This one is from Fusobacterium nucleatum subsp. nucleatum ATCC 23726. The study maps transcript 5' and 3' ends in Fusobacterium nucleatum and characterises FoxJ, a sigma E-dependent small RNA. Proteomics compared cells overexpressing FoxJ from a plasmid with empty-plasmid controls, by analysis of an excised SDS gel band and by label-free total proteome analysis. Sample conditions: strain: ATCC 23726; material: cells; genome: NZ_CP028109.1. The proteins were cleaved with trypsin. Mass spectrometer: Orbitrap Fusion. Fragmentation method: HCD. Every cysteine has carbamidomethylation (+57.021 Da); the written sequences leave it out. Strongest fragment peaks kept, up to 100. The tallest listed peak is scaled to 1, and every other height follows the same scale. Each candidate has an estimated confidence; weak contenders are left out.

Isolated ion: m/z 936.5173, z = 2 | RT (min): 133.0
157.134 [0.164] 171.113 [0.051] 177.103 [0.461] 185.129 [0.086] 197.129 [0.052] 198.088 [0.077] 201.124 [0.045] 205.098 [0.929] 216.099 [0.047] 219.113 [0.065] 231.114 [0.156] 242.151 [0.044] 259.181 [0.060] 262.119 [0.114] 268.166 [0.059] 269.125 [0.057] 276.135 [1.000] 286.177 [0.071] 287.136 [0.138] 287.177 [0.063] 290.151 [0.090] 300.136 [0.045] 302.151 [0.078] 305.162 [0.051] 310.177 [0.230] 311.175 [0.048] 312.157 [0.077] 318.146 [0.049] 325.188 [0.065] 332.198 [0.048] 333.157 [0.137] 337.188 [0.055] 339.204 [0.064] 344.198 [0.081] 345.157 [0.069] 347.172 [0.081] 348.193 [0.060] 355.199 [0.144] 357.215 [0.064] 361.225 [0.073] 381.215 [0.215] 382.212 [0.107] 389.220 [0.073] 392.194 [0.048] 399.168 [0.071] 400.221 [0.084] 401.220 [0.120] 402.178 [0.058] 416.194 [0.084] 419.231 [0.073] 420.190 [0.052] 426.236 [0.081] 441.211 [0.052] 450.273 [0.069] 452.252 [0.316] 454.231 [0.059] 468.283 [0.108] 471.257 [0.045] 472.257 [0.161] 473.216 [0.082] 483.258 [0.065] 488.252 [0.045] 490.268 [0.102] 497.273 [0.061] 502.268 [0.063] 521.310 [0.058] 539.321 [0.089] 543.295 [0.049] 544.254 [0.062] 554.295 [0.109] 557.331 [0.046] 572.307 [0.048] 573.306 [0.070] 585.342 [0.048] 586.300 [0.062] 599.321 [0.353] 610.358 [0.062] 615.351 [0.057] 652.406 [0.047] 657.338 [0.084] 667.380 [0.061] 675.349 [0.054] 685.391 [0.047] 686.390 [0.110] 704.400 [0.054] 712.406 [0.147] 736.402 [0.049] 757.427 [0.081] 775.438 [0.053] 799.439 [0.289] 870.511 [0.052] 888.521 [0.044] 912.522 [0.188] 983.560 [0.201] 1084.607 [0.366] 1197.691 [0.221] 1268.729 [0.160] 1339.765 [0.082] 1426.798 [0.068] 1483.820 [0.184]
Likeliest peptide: GFAIGSAALTALSLFAAYK
How sure: 0.99
Other contenders: none
Modified residues: none | Molecular formula: C89H138N20O24 | Theoretical neutral mass: 1871.0193 Da | Bond coverage: 16 of 18 | From protein: Putative K(+)-stimulated pyrophosphate-energized sodium pump (hppA, Q8RHJ2) | Residues: 455-473 | Taxon: Fusobacterium nucleatum | Measured neutral mass: 1871.020 Da
Identified fragments: 157.134 = int(AI-CO), 171.113 = int(IG), 177.103 = a2, 185.129 = int(AI), 198.088 = int(GSA-H2O), 201.124 = int(LS), 205.098 = b2, 216.099 = int(GSA), 219.113 = int(FA), 242.151 = int(AIG), 268.166 = int(ALT-H2O), 276.135 = b3, 286.177 = int(ALT), 287.136 = int(GSAA), 290.151 = int(FAA), 310.177 = y2, 332.198 = int(FAI), 348.193 = int(SLF), 357.215 = int(AALT), 361.225 = a4, 381.215 = y3, 389.220 = b4, 419.231 = int(SLFA), 452.252 = y4, 586.300 = b7-H2O, 599.321 = y5, 657.338 = b8-H2O, 675.349 = b8, 712.406 = y6, 799.439 = y7, 912.522 = y8, 983.560 = y9, 1084.607 = y10, 1197.691 = y11, 1268.729 = y12, 1339.765 = y13, 1426.798 = y14, 1483.820 = y15